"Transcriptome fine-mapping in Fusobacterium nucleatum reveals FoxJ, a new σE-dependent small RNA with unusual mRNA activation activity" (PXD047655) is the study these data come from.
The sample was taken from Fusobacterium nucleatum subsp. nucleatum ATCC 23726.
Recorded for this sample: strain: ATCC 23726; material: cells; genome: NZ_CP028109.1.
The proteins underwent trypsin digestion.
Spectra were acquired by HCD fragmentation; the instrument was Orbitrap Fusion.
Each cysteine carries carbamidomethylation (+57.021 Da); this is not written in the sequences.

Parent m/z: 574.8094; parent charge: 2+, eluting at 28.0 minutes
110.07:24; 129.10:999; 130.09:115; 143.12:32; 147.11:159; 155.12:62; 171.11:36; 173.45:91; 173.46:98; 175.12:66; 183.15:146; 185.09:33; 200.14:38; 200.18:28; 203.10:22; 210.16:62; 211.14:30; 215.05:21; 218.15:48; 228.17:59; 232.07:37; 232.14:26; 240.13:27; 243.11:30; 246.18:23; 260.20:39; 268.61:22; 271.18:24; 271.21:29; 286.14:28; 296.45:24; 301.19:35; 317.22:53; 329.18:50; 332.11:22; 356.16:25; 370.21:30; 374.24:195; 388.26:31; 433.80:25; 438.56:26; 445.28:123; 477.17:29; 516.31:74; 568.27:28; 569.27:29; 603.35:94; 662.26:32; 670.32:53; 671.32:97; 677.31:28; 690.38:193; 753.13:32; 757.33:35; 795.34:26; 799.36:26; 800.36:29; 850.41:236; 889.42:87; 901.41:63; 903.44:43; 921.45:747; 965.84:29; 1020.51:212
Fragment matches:
ion	m/z
y1 +K	147.11
y2 +L	260.20
y3 +G	317.22
y4 +G	374.24
y5 +A	445.28
y6 +A	516.31
y7 +S	603.35
y8 +S	690.38
y9 +C	850.41
y10 +A	921.45
y11 +V	1020.51
b2 +KV	228.17
b10	889.42
y1-H2O	129.10
y1-NH3	130.09
y10-H2O	903.44
b2-H2O	210.16
b2-NH3	211.14
a2	200.18
a3	271.21
int VA-CO	143.12
int VA	171.11
int AC	232.07
Top candidate: KVACSSAAGGLK (confidence 99%)
Theoretical neutral mass: 1147.6019 Da
Mass error: +2.0 ppm
Matched intensity: 69%
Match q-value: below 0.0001
Stretches of unproven order: none